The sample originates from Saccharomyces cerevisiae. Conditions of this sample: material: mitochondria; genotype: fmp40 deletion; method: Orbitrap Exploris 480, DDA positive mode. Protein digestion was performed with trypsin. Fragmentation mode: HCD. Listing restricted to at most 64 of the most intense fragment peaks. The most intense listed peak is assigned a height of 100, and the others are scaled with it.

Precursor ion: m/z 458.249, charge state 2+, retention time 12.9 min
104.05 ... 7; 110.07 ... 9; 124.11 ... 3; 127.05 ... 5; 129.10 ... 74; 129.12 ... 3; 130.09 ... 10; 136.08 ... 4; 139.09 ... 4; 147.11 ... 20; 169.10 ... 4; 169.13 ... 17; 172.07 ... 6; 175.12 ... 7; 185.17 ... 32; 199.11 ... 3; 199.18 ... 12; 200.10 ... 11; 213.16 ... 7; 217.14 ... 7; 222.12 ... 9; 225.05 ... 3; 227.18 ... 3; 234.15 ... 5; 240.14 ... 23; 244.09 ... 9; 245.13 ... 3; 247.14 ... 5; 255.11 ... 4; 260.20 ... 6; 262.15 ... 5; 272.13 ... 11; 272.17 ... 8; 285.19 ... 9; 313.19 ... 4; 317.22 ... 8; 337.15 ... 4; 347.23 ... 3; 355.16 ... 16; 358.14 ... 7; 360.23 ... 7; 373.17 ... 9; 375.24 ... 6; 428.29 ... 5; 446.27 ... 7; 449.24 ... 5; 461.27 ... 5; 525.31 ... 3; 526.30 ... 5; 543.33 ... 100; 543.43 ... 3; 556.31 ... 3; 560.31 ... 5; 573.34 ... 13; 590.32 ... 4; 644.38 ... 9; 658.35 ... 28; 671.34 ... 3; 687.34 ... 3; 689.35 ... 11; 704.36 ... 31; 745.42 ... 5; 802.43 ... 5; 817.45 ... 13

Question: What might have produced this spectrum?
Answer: EKDPALSR
Estimated probability: 99%

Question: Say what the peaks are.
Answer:
129.12,immonium R
175.12,y1
240.14,b2-H2O
245.13,y2-NH3
262.15,y2
272.17,y5++
355.16,b3-H2O
373.17,b3
375.24,y3
446.27,y4
449.24,precursor-H2O++
525.31,y5-H2O
526.30,y5-NH3
543.33,y5
658.35,y6